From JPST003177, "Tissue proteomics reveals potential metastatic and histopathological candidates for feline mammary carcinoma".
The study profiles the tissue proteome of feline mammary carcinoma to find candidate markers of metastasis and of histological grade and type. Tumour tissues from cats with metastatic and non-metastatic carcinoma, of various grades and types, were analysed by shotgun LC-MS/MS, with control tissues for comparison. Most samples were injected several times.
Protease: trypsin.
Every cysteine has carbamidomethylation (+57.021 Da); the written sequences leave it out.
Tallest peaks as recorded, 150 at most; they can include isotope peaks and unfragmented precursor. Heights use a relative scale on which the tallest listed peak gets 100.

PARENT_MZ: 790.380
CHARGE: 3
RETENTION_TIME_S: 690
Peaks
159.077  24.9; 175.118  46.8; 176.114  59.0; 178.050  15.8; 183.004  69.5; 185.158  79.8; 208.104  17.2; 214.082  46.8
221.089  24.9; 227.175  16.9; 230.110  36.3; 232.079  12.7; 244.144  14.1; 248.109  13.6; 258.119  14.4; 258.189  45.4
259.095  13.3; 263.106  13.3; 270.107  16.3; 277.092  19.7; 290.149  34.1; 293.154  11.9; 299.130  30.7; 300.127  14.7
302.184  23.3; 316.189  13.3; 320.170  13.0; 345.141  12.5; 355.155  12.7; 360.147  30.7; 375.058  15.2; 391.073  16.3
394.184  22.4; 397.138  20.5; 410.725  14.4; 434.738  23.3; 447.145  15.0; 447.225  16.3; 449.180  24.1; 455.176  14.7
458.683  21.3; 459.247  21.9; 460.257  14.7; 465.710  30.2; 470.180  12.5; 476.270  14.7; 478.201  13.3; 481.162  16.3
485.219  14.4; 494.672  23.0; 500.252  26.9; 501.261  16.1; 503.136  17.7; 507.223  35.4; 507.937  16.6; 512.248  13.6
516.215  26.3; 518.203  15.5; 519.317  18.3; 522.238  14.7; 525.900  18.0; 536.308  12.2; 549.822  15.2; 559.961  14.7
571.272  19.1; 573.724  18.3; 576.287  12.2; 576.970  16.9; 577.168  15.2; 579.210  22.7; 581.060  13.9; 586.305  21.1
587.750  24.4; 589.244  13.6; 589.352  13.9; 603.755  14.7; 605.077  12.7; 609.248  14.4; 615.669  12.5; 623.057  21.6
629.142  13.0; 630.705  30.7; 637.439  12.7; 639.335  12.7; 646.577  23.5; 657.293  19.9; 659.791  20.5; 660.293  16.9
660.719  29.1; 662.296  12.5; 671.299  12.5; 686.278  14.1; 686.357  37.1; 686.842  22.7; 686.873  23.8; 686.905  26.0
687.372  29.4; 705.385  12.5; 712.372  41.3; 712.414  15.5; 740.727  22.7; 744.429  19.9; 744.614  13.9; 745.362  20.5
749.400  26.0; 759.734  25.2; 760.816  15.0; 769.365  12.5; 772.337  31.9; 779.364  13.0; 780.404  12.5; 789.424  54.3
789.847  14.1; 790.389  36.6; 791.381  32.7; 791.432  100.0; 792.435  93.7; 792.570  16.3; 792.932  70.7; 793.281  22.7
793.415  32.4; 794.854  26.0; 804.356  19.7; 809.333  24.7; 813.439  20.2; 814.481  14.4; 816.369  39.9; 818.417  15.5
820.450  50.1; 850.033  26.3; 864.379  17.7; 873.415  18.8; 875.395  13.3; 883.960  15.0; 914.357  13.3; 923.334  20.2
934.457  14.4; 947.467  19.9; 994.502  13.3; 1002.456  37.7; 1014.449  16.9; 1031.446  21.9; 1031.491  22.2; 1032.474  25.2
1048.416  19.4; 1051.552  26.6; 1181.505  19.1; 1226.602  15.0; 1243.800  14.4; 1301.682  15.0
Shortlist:
- ASASGSGAQVGGTISSGSSASSVTVTR, good, 90%
Elemental formula: C93H161N31O41 | Monoisotopic mass: 2368.1466 Da | Share of listed intensity explained: 13% | Cleavages seen: 10 of 26 | Measured neutral mass: 2368.118 Da | Order not fixed by the main ion series: A1-S2, S4-V10, G12-T13, I14-S16, S21-T26
What each peak is: 175.12: y1, 749.40: y7, 820.45: y8, 410.73: y8++, 994.50: y10, 1051.55: y11, 159.08: b2, 230.11: b3, 816.37: b10, 873.42: b11, 1031.49: b13, 459.25: y4-NH3, 818.42: y18-NH3++, 299.13: b4-H2O, 1014.45: b13-NH3, 790.39: precursor+++